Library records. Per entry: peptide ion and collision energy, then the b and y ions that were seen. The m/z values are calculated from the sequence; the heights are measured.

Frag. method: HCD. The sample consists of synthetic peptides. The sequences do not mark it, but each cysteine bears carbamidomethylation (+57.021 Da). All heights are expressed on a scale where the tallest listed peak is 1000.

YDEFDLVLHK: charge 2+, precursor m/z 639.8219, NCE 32
1115.573/368 (y9)
1000.546/498 (y8)
871.504/529 (y7)
724.435/400 (y6)
609.408/215 (y5)
558.290/132 (y9²⁺)
496.324/239 (y4)
408.140/232 (b3)
397.256/479 (y3)
284.172/633 (y2)
279.098/1000 (b2)
147.113/579 (y1)

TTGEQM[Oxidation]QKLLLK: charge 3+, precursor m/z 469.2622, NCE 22
889.554/4 (y7)
652.866/219 (y11²⁺)
602.342/1000 (y10²⁺)
573.795/57 (b10²⁺)
509.310/37 (y8²⁺)
486.365/4 (y4)
460.711/12 (b8²⁺)
445.281/10 (y7²⁺)
373.281/6 (y3)
260.197/24 (y2)
203.103/173 (b2)
147.113/34 (y1)

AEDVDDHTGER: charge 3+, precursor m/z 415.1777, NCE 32
829.344/1000 (y7)
714.317/311 (y6)
599.290/880 (y5)
522.223/676 (y9²⁺)
464.710/521 (y8²⁺)
462.231/763 (y4)
415.175/945 (y7²⁺)
361.183/494 (y3)
357.662/422 (y6²⁺)
300.148/405 (y5²⁺)
201.087/393 (b2)
175.119/447 (y1)

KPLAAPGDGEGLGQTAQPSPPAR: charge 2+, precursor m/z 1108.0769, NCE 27
1876.915/81 (y20)
1805.878/70 (y19)
1734.841/719 (y18)
1591.807/142 (b17)
1465.739/442 (y15)
1392.712/46 (b15)
1279.675/92 (y13)
1044.029/146 (y22²⁺)
995.503/100 (y21²⁺)
993.500/51 (b11)
936.479/89 (b10)
903.442/76 (y19²⁺)
867.924/175 (y18²⁺)
752.405/60 (y7)
750.414/470 (b8)
624.346/334 (y6)
481.313/1000 (b5)
440.262/110 (y4)
410.276/190 (b4)
339.239/156 (b3)
226.155/61 (b2)

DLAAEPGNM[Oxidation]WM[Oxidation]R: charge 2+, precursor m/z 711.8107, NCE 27
1194.503/33 (y10)
1123.466/104 (y9)
1052.429/151 (y8)
923.386/1000 (y7)
915.388/7 (b9)
826.333/38 (y6)
769.312/14 (y5)
768.352/5 (b8)
655.269/17 (y4)
597.755/17 (y10²⁺)
597.288/3 (b6)
562.237/7 (y9²⁺)
526.718/29 (y8²⁺)
508.234/30 (y3)
500.235/153 (b5)
462.197/522 (y7²⁺)
413.670/11 (y6²⁺)
371.193/252 (b4)
322.154/18 (y2)
300.155/444 (b3)
229.118/279 (b2)
175.119/29 (y1)

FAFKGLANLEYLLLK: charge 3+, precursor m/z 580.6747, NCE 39
1246.741/169 (y11)
1076.635/108 (y9)
891.555/171 (y7)
849.462/365 (b8)
778.471/615 (y6)
735.419/333 (b7)
664.382/216 (b6)
649.428/791 (y5)
551.298/180 (b5)
486.365/432 (y4)
373.281/613 (y3)
260.197/1000 (y2)
219.113/573 (b2)
147.113/926 (y1)

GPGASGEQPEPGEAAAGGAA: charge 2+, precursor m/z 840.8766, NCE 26
1520.661/24 (b18)
1463.640/35 (b17)
1406.618/159 (b16)
1335.581/202 (b15)
1264.544/186 (b14)
1193.507/191 (b13)
1125.517/28 (y13)
1064.464/41 (b12)
1007.443/15 (b11)
997.458/326 (y12)
910.390/1000 (b10)
900.406/18 (y11)
781.348/51 (b9)
771.363/687 (y10)
684.295/647 (b8)
674.310/19 (y9)
556.236/146 (b7)
488.246/87 (y7)
427.194/32 (b6)
417.209/130 (y6)
370.172/52 (b5)
346.172/220 (y5)
283.140/96 (b4)
275.135/242 (y4)
218.114/83 (y3)
212.103/37 (b3)
161.092/165 (y2)
155.081/18 (b2)